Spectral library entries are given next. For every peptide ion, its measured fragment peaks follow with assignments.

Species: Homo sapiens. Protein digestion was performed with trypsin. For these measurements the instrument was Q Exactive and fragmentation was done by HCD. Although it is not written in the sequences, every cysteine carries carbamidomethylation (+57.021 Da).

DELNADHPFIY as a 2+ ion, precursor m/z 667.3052
110.071 0.41 H immonium
120.080 0.44 F immonium
126.054 0.21
129.102 0.15
133.043 0.11
133.085 0.11
136.075 0.53 Y immonium
147.112 0.13
165.054 0.34
173.128 0.12
175.119 0.18
181.060 0.31
182.080 0.40 y1
191.117 0.13
197.128 0.13
199.071 0.18
201.123 0.12
215.138 0.19
217.081 1.00 a2
217.133 0.18 PF-28 internal
235.119 0.12 HP internal
245.076 0.96 b2
245.127 0.28 PF internal
250.117 0.19
278.112 0.17
289.160 0.20
358.211 0.13 PFI internal
391.197 0.14
428.288 0.11
438.171 0.24 NADH internal
539.281 0.17 y4
551.256 0.12
682.288 0.13
742.418 0.14
767.369 0.12
795.362 0.23
858.431 0.11
976.447 0.18 y8
1011.448 0.11 a9
1039.439 0.14 b9
Conf.: 99%